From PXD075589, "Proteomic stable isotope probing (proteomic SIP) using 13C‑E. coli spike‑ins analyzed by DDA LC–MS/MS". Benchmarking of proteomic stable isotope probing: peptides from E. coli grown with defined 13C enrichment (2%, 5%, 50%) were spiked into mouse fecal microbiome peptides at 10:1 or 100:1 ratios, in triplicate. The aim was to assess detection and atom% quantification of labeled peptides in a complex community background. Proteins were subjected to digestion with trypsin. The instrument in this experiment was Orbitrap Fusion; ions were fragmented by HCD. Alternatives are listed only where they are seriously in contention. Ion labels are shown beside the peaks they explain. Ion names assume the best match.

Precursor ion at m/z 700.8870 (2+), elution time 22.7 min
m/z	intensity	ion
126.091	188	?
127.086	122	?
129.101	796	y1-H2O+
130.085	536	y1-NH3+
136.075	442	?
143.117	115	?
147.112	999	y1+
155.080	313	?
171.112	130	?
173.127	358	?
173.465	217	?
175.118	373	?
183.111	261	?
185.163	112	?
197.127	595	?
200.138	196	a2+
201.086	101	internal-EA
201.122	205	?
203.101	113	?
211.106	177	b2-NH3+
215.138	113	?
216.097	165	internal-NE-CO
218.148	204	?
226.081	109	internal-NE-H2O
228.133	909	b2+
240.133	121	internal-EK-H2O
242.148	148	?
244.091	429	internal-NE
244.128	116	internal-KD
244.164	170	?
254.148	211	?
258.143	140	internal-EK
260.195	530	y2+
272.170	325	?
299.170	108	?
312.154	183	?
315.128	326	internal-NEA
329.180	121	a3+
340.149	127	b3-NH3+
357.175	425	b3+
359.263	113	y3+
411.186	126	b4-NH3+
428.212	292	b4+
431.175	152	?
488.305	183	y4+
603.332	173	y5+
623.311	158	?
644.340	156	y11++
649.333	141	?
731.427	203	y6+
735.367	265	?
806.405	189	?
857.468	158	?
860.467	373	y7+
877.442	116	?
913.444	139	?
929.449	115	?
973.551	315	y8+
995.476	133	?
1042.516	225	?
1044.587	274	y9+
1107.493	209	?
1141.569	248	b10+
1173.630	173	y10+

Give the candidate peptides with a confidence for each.
1. INEALEKDEVIK [0.99]

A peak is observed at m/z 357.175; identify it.
Peak m/z 357.175 -> b3+: the first 3 residues (INE), charge 1+.

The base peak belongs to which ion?
The peak at m/z 147.112 comes from y1+, that is, the last residue (K), charge 1+.

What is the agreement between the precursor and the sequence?
Calculated m/z: 700.8852; error: +2.6 ppm.